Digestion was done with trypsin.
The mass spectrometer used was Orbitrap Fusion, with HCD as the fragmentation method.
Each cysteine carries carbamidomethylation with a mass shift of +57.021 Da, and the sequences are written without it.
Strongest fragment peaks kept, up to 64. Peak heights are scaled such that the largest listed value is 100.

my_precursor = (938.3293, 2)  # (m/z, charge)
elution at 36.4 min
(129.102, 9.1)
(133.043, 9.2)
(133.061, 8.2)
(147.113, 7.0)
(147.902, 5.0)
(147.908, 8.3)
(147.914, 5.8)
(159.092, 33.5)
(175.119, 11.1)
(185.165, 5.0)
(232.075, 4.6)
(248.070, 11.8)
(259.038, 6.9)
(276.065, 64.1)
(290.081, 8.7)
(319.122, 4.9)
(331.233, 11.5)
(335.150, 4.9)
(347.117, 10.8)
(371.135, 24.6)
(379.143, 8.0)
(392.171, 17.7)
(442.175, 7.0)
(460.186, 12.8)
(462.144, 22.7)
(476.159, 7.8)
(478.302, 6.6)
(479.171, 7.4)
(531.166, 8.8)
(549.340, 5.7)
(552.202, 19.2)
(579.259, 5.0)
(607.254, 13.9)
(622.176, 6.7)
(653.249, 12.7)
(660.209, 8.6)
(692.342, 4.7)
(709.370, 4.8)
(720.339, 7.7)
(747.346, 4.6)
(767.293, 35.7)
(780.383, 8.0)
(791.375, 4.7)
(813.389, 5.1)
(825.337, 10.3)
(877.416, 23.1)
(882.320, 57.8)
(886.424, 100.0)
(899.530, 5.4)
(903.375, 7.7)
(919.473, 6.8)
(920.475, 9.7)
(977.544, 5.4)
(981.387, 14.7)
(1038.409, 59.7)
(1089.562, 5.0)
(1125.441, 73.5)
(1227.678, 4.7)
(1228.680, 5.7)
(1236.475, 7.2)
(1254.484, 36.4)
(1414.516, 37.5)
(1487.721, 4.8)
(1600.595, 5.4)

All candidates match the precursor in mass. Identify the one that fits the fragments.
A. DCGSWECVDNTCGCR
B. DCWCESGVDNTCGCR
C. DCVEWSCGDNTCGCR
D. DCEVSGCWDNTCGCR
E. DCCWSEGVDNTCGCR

Option B, DCWCESGVDNTCGCR.

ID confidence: 99%
Annotated peaks:
y1 175.119
y2 335.150
y3 392.171
y4 552.202
y5 653.249
y6 767.293
y7 882.320
y8 981.387
y9 1038.409
y10 1125.441
y11 1254.484
y12 1414.516
y13 1600.595
b2 276.065
b3 462.144
b4 622.176
y11-H2O 1236.475
a2 248.070
int CE 290.081
int CW-CO 319.122
int CW 347.117
int WCE 476.159
imm. C(cam) 133.043
imm. W 159.092